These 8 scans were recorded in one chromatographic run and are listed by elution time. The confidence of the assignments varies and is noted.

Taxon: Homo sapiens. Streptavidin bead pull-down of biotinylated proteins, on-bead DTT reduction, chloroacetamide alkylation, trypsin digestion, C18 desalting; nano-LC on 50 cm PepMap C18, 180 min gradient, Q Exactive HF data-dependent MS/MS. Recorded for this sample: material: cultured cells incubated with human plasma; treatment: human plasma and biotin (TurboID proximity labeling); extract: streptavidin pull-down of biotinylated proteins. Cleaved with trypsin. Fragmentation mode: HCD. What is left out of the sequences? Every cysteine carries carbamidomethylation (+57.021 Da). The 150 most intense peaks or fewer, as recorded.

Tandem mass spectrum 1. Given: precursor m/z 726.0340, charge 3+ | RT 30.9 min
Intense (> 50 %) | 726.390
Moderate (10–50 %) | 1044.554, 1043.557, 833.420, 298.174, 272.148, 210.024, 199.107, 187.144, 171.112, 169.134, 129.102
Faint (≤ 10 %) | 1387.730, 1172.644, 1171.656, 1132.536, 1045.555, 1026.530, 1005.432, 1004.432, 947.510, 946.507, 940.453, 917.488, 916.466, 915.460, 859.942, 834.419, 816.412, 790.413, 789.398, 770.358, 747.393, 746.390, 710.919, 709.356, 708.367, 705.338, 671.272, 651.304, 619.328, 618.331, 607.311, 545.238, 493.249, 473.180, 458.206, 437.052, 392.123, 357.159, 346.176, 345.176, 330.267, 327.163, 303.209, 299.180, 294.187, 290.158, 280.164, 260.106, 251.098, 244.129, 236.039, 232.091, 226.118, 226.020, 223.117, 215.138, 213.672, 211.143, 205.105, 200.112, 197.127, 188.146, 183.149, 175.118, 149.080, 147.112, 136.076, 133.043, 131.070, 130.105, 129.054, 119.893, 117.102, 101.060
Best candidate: TPVCSGSVTDKPLSQGNSGRK via the M+1 peak, secure, 99%
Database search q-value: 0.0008; Protein match: SPARC-related modular calcium-binding protein 1 (SMOC1, Q9H4F8)
Labelled peaks:
y1-18: 129.102
y1-18 iso1: 130.105
immonium C(cam): 133.043
y1: 147.112
a2: 171.112
b2: 199.107
b2 iso1: 200.112
int. GSV-18: 226.118
int. SGS: 232.091
int. GSV: 244.129
y5-18(2+): 272.148
b3-18: 280.164
b3: 298.174
b3 iso1: 299.180
y2: 303.209
int. TDK: 345.176
int. PVC: 357.159
int. CSGS: 392.123
b4: 458.206
b5: 545.238
y6: 618.331
b7-18: 671.272
y7: 746.390
y7 iso1: 747.393
b8-18: 770.358
y8: 833.420
y8 iso1: 834.419
y9: 946.507
y9 iso1: 947.510
b10: 1004.432
b10 iso1: 1005.432
y10-17: 1026.530
y10: 1043.557
y10 iso1: 1044.554
y10 iso2: 1045.555
b11: 1132.536
y11: 1171.656
y13: 1387.730

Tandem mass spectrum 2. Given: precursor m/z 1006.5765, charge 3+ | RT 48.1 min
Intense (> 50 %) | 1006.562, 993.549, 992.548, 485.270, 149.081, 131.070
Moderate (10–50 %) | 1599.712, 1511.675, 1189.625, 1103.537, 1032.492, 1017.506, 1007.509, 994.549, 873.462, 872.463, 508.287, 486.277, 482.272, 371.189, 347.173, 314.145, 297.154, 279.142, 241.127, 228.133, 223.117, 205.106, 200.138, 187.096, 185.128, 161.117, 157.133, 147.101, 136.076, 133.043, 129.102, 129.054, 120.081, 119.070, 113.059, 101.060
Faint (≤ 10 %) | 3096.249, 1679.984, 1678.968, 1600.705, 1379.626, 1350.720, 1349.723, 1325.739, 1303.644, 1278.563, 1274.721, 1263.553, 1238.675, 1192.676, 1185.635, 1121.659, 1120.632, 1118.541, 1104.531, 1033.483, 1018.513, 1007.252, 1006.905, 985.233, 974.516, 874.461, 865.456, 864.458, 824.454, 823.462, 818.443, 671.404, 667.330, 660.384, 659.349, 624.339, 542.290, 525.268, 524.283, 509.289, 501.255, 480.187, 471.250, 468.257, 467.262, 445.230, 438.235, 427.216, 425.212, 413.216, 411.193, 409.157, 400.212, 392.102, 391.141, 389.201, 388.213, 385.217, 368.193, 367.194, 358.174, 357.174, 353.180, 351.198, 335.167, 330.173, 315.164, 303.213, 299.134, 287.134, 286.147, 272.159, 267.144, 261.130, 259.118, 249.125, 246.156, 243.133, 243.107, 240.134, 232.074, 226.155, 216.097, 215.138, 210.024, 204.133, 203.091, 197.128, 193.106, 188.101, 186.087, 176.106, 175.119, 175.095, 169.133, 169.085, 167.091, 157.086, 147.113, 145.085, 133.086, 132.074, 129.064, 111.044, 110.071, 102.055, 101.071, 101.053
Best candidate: LATNAAVTVLRVDQIIM[+15.9949]AKPAGGPKPPSGK via the M+1 peak, probable, 90%
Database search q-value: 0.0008; Protein match: T-complex protein 1 subunit theta (CCT8, P50990)
Labelled peaks:
immonium Q: 101.071
y1-18: 129.102
y1: 147.113
a2: 157.133
b2: 185.128
y2: 204.133
y5(2+): 243.133
y4-17: 371.189
y4: 388.213
b4: 400.212
y5-18: 467.262
b5: 471.250
y5: 485.270
y5 iso1: 486.277
b6-18: 524.283
b6-17: 525.268
b6: 542.290
b7-17: 624.339
b9-18: 823.462
y9: 824.454
y11-18: 974.516
y11: 992.548
y11 iso1: 993.549
y11 iso2: 994.549
y12: 1120.632
b12-17: 1192.676
b16: 1678.968
b16 iso1: 1679.984

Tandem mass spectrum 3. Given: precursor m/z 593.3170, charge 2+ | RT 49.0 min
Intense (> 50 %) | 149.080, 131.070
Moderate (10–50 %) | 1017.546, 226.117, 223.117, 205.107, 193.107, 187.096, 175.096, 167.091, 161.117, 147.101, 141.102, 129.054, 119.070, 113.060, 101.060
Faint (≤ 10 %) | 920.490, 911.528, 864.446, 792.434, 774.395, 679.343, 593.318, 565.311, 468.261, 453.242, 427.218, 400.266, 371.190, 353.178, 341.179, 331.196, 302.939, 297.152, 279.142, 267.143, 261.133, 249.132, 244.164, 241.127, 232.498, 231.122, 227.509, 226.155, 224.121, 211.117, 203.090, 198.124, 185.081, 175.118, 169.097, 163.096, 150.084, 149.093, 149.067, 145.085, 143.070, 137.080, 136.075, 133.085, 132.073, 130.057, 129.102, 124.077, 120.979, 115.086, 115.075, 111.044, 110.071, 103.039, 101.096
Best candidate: PAPQINPHSPK, probable, 90%
Precursor error: -9.1 ppm; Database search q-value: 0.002; Protein match: Low-density lipoprotein receptor (LDLR, P01130)
Labelled peaks:
immonium H: 110.071
y1-18: 129.102
a2: 141.102
b2: 169.097
y2-18: 226.155
y2: 244.164
y3: 331.196
y4: 468.261
y5: 565.311
prec(2+): 593.318
y6: 679.343
y7: 792.434
y8: 920.490
y9: 1017.546

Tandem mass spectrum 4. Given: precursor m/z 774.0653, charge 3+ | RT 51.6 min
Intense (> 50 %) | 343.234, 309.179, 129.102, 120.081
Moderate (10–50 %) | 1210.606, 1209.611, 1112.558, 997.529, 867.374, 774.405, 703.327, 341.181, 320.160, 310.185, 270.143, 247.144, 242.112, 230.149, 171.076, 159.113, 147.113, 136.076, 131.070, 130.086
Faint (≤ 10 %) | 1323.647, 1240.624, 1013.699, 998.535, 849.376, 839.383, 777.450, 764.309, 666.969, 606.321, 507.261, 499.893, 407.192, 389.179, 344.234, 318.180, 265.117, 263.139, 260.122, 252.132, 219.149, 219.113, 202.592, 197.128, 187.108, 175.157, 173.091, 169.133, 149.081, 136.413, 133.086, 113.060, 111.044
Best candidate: VSTAFVYTKNPN[+0.9840]GYSFSIPVK, probable, 90%
Precursor error: -2.0 ppm; Protein match: Apolipoprotein B-100 (APOB, P04114)
Labelled peaks:
immonium F: 120.081
y1-18: 129.102
y1-17: 130.086
immonium Y: 136.076
y1: 147.113
a2: 159.113
int. PV-28: 169.133
int. TA: 173.091
b2: 187.108
int. PV: 197.128
int. AF: 219.113
int. FV-28: 219.149
int. TK: 230.149
int. STA-18: 242.112
int. FV: 247.144
int. STA: 260.122
int. VY: 263.139
int. YT: 265.117
b3-18: 270.143
int. AFV: 318.180
int. TAF: 320.160
b4-18: 341.181
y3: 343.234
y3 iso1: 344.234
int. STAF: 407.192
y7: 777.450
b9: 997.529
b9 iso1: 998.535
y10: 1112.558
y11: 1209.611
y11 iso1: 1210.606
b12: 1323.647

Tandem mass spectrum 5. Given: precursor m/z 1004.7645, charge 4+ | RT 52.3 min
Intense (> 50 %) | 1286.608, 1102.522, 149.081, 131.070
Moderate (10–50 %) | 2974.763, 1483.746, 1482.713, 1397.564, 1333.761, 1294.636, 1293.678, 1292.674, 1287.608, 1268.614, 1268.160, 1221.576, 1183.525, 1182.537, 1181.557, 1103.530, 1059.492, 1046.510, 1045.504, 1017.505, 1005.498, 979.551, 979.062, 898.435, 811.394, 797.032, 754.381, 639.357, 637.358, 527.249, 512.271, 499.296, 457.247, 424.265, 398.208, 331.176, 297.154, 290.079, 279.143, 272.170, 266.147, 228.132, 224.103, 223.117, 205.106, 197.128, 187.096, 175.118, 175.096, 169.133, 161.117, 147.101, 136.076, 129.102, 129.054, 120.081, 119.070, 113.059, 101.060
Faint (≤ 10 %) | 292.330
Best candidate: RGPLSQN[+0.9840]GSFGPSPVSGGECSPPLTVEPPVRPLSATLNR, probable, 90%
Precursor error: +1.7 ppm; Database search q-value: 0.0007; Protein match: Transport and Golgi organization protein 1 homolog (MIA3, Q5JRA6)
Labelled peaks:
immonium F: 120.081
y1: 175.118
b4: 424.265
int. PPLTVE: 637.358
b6: 639.357
b7: 754.381
b9: 898.435
y18(2+): 979.062
a10: 1017.505
b10: 1045.504
b10 iso1: 1046.510
b11: 1102.522
b11 iso1: 1103.530
b12-18: 1181.557
b13: 1286.608
b13 iso1: 1287.608

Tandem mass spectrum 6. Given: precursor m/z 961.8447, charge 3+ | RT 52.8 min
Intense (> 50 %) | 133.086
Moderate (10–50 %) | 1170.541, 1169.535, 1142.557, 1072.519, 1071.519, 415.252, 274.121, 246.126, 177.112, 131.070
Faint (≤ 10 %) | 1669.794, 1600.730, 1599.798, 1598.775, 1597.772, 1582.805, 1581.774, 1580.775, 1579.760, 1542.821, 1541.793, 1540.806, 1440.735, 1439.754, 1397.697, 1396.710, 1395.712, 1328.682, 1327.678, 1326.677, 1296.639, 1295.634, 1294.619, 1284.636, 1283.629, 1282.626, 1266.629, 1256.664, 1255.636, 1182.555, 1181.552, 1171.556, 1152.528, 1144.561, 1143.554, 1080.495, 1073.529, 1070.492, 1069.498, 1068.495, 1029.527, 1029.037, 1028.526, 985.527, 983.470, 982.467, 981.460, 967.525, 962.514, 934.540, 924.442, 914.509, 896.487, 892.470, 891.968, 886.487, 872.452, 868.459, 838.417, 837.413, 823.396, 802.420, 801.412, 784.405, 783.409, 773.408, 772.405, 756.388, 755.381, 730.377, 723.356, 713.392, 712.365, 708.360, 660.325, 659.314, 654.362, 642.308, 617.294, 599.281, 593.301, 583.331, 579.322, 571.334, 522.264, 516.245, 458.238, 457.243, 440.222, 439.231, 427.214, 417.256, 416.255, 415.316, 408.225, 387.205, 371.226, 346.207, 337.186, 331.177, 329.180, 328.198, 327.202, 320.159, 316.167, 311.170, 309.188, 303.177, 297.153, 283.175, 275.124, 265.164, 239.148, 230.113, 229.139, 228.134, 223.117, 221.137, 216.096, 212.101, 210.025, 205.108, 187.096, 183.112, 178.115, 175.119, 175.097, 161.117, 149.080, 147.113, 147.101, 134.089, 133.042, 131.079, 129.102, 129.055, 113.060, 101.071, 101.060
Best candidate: DLLKAERCLLETLALAPHEEYIQR via the M+2 peak, secure, 99%
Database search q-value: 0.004; Protein match: Protein O-mannosyl-transferase TMTC3 (TMTC3, Q6ZXV5)
Labelled peaks:
immonium Q: 101.071
immonium C(cam): 133.042
y1: 175.119
y2: 303.177
y4: 579.322
y5: 708.360
y6: 837.413
y6 iso1: 838.417
y15(2+): 891.968
y15(2+) iso1: 892.470
y17(2+): 1028.526
y8: 1071.519
y8 iso1: 1072.519
y8 iso2: 1073.529
y9: 1142.557
y9 iso1: 1143.554
y9 iso2: 1144.561
y10: 1255.636
y11: 1326.677
y11 iso1: 1327.678
y11 iso2: 1328.682
y12: 1439.754
y13: 1540.806

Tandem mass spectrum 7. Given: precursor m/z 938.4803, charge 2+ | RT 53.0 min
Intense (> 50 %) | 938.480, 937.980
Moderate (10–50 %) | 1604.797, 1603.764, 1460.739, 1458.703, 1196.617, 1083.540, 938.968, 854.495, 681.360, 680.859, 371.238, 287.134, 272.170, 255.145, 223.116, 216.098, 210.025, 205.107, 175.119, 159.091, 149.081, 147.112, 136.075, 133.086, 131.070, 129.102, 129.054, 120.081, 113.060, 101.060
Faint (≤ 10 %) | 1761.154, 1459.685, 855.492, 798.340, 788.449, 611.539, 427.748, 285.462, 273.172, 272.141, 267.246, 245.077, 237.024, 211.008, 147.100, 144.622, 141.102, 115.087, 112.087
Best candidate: TNAIDFLMDRNNVVPR via the M+1 peak, probable, 90%
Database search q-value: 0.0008; Protein match: UDP-glucose:glycoprotein glucosyltransferase 2 (UGGT2, Q9NYU1)
Labelled peaks:
immonium R-17: 112.087
immonium F: 120.081
y1: 175.119
b2: 216.098
y2-17: 255.145
y2: 272.170
y2 iso1: 273.172
b3: 287.134
y3: 371.238
y11(2+): 680.859
y11(2+) iso1: 681.360
y7: 854.495
y7 iso1: 855.492
prec(2+): 937.980
prec(2+) iso1: 938.480
y9-17: 1083.540
y10-17: 1196.617
y12-17: 1458.703
b14: 1603.764

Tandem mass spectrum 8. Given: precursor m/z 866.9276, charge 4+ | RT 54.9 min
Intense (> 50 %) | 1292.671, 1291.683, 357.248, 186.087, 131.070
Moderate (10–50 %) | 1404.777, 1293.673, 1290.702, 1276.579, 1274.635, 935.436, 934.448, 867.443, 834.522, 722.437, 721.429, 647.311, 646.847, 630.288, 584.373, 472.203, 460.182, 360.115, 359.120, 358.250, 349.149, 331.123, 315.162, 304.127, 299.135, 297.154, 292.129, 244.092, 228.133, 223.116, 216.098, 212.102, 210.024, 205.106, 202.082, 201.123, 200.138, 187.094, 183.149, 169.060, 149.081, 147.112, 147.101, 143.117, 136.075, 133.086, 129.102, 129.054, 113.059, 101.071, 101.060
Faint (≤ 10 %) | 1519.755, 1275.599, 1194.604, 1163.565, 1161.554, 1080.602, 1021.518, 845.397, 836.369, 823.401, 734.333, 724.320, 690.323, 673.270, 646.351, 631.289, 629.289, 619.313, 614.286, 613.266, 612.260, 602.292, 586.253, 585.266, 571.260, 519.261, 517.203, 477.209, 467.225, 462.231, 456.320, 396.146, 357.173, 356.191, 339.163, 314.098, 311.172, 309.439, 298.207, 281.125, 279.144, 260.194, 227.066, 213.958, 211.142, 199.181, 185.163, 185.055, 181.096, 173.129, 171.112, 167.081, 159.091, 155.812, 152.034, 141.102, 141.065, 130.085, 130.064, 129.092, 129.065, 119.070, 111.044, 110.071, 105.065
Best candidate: GQYQGLSQDPNSLSNLDQDLPNN[+0.9840]MIHQVPIK, favoured, 65%; GQYQGLSQDPNSLSNLDQDLPN[+0.9840]NMIHQVPIK, outside chance, 15%; anything else, outside chance, 20%
The site of the modification is ambiguous.
Protein match: UDP-glucose:glycoprotein glucosyltransferase 1 (UGGT1, Q9NYU2)
Labelled peaks (best match):
immonium Q: 101.071
immonium H: 110.071
y1-18: 129.102
y1-17: 130.085
immonium Y: 136.075
y1: 147.112
b2-17: 169.060
b2: 186.087
y2: 260.194
int. PNS-18: 281.125
int. NSL-18: 297.154
int. PNS: 299.135
int. NSL: 315.162
int. SQD: 331.123
b3: 349.149
int. LDQ: 357.173
y3: 357.248
y3 iso1: 358.250
int. DQD: 359.120
y4: 456.320
b4-17: 460.182
int. YQGL: 462.231
int. LDQD: 472.203
b4: 477.209
b5-17: 517.203
y5: 584.373
b6-17: 630.288
b6-17 iso1: 631.289
y11(2+): 646.351
y11(2+) iso1: 646.847
b6: 647.311
y6: 721.429
y6 iso1: 722.437
b7: 734.333
y7: 834.522
y9: 1080.602
y10: 1194.604
y11-17: 1274.635
y11: 1291.683
y12: 1404.777